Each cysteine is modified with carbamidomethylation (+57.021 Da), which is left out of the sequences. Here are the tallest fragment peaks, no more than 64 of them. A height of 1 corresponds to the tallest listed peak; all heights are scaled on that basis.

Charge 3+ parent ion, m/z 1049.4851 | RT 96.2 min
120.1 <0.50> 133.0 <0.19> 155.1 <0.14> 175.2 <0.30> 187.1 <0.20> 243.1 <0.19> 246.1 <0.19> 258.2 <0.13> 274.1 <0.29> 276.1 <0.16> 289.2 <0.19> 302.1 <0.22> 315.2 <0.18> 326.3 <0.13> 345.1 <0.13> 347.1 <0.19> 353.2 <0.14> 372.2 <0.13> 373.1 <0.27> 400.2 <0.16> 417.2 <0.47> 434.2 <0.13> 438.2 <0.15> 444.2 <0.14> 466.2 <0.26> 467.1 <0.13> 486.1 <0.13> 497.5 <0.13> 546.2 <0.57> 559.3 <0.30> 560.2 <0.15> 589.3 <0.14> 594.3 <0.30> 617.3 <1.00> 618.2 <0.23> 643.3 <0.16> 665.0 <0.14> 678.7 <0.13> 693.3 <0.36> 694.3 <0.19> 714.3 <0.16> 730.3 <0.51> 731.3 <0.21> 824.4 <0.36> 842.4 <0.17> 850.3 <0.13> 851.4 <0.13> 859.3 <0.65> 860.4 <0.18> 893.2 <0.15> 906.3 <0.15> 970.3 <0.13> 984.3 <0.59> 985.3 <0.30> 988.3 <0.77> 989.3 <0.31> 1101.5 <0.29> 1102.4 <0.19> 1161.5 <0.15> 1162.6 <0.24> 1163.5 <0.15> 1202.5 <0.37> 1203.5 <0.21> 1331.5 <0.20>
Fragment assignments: 175.2 (y1), 289.2 (y2), 417.2 (y3), 546.2 (y4), 617.3 (y5), 730.3 (y6), 859.3 (y7), 988.3 (y8), 1101.5 (y9), 1202.5 (y10), 1331.5 (y11), 353.2 (b4), 466.2 (b5), 594.3 (b6), 693.3 (b7), 347.1 (b7++), 824.4 (b8), 984.3 (b9), 643.3 (b12++), 678.7 (b13++), 714.3 (b14++), 400.2 (y3-NH3), 842.4 (y7-NH3), 438.2 (a5), 120.1 (Imm-F), 618.2 (y5 M+1), 694.3 (b7 M+1), 731.3 (y6 M+1), 985.3 (b9 M+1), 989.3 (y8 M+1), 1102.4 (y9 M+1), 1203.5 (y10 M+1)
What it could be:
#1 GTGHIQVMCPGFAADCLETLEEIAEQNR - 99%
Modified residues: only the fixed ones | Chemical formula: C131H208N38O46S3 | Monoisotopic mass: 3145.4267 Da | Precursor mass error: +2.1 ppm | Matched intensity: 66% | Backbone bonds with an ion: 20 of 27

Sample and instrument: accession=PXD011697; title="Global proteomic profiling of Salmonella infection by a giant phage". The sample analysed here came from Salmonella phage SPN3US. The sample: material: cells; medium: M9CA medium with glucose. The peptides come from proteins digested with trypsin. Instrument | Orbitrap Fusion Lumos. Low-resolution MS/MS; allow 0.5 m/z on fragment masses.